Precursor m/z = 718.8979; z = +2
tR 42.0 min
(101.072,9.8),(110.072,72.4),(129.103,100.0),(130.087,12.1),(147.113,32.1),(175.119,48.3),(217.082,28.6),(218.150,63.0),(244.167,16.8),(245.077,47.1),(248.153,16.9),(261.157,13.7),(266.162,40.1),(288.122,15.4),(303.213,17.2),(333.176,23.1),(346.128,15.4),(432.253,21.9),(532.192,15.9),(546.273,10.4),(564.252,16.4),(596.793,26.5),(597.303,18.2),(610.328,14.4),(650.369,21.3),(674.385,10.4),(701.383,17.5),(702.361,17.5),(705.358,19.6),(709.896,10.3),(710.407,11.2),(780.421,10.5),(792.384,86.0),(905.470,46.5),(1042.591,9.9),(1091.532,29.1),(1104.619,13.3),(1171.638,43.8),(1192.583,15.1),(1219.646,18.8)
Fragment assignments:
- y1 +K, 147.113
- y2 +A, 218.150
- y3 +D, 333.176
- y9, 1042.591
- y10 +E, 1171.638
- y11++ +K, 650.369
- b2 +HK, 266.162
- b9, 1104.619
- b10 +D, 1219.646
- b10++, 610.328
- y1-H2O, 129.103
- y1-NH3, 130.087
- b2-H2O, 248.153
- prec-H2O++, 709.896
- imm. Q, 101.072
- imm. H, 110.072
First choice: HKELQQQLVDAK (99%)
Formula: C62H105N19O20
Theoretical neutral mass: 1435.7783 Da
Bonds covered: 6 of 11
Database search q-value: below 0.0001
Neutral mass: 1435.781 Da
Order taken from the database: L4-V9
Probably mixed in: DETGELSSADEKR [z=2] - y1 175.119, b2 245.077, y2 303.213, b3 346.128, b5 532.192, y6 705.358, y7 792.384, y8 905.470, y10 1091.532, y11 1192.583

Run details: Organisms in this study: Homo sapiens and Mus musculus. Proteolysis was carried out with trypsin. Note that the instrument was Q Exactive.